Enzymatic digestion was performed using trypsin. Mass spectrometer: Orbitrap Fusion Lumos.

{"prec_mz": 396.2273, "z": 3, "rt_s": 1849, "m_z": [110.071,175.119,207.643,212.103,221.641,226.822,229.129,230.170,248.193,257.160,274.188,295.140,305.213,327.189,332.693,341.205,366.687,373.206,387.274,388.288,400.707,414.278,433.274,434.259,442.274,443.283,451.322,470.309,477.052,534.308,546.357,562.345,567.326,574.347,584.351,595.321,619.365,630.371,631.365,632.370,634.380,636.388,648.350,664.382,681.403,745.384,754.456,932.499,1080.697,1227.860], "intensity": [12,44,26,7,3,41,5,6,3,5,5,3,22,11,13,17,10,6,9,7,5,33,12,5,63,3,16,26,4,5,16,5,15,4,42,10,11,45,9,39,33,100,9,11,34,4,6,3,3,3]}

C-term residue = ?
The residue is arginine (R).

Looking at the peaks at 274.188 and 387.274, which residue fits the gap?
The gap is 113.086, which matches leucine or isoleucine (L/I), residue mass 113.084.

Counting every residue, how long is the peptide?
A total of 7 residues.

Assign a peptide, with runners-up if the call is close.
{"(+304.21)-HPNM(+15.99)LVR": "very high, 99%"}

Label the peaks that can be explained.
- imm. H, 110.071
- y1, 175.119
- b1²⁺, 221.641
- y2-NH3, 257.160
- y2, 274.188
- tag ion, 305.213
- b3²⁺, 327.189
- y6-CH4SO²⁺, 341.205
- y6²⁺, 373.206
- y3, 387.274
- b4²⁺, 400.707
- a1, 414.278
- b1, 442.274
- y4-CH4SO, 470.309
- y4, 534.308
- y5-CH4SO, 584.351
- y5, 648.350
- y6-CH4SO, 681.403

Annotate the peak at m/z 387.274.
At m/z 387.274 the ion is y3, which denotes the last 3 residues (LVR), charge 1+.

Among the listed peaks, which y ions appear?
y1, y2, y3, y4, y5 and y6.

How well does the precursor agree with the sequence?
Calculation gives m/z 396.2277, hence an error of -1.0 ppm.

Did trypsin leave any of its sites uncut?
Count: 0.